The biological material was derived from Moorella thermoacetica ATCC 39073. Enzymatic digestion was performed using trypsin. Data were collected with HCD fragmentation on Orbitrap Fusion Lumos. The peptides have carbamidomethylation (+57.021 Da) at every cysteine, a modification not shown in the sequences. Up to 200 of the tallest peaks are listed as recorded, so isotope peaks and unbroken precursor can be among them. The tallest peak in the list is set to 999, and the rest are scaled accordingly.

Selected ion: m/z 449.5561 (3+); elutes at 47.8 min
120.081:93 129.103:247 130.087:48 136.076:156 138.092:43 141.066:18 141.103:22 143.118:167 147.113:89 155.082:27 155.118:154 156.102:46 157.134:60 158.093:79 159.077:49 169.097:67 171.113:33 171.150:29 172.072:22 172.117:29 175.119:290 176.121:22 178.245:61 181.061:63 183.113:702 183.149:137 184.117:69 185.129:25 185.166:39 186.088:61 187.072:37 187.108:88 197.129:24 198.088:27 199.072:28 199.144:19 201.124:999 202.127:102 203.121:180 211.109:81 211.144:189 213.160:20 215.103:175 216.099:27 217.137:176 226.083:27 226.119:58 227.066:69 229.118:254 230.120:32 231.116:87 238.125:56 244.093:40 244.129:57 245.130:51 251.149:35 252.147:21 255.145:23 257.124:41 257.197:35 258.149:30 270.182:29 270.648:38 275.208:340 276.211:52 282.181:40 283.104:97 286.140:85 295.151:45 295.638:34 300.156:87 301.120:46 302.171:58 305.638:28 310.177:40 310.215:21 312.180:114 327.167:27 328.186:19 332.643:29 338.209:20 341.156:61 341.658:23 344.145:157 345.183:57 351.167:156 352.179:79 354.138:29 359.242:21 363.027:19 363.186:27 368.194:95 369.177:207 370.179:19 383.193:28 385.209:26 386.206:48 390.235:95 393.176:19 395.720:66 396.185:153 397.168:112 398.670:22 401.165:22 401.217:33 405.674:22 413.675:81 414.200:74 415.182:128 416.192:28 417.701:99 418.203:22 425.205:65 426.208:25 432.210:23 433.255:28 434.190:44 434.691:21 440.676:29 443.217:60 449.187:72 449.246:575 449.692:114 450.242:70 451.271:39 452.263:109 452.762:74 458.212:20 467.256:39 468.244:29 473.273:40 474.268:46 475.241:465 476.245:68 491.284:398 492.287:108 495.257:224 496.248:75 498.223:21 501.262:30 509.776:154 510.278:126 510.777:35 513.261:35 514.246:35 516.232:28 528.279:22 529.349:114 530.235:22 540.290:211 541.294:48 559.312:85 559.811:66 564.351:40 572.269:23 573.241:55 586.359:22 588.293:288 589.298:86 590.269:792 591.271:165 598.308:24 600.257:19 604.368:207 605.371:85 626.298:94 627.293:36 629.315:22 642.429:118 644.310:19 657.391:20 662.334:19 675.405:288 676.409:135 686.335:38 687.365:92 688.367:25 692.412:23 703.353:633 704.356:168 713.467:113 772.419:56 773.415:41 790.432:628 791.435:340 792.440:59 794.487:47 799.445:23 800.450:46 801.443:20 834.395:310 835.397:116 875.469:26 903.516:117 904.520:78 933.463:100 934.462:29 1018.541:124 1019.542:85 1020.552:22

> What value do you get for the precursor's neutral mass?
Subtract 1.00728 from the m/z and multiply the result by 3: 1345.646 Da.

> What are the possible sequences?
QDGIVMIDYHR
Confidence: 99%
Other candidates: none in contention

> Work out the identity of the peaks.
  136.076 immonium Y
  158.093 y1-NH3+
  175.119 y1+
  176.121 y1+ isotope
  216.099 a2+
  226.083 b2-H2O+
  227.066 b2-NH3+
  238.125 y3++
  244.093 b2+
  270.182 internal GIV
  283.104 b3-H2O+
  286.140 internal DGI
  295.151 y2-NH3+
  295.638 y4++
  312.180 y2+
  352.179 y5++
  385.209 internal DGIV
  386.206 a4+
  396.185 b4-H2O+
  414.200 b4+
  417.701 y6++
  418.203 y6++ isotope
  458.212 y3-NH3+
  475.241 y3+
  476.245 y3+ isotope
  495.257 b5-H2O+
  573.241 y4-NH3+
  590.269 y4+
  591.271 y4+ isotope
  626.298 b6-H2O+
  644.310 b6+
  703.353 y5+
  704.356 y5+ isotope
  834.395 y6+
  835.397 y6+ isotope
  933.463 y7+
  934.462 y7+ isotope
Further peaks fit a co-eluting peptide: EVVDIDAITDKK (3+), giving y1+ 147.113, b2+ 229.118, y2+ 275.208, b3+ 328.186, y3+ 390.235, b4+ 443.217, y4+ 491.284, y5+ 604.368, y6+ 675.405, y7+ 790.432, y8+ 903.516, y9+ 1018.541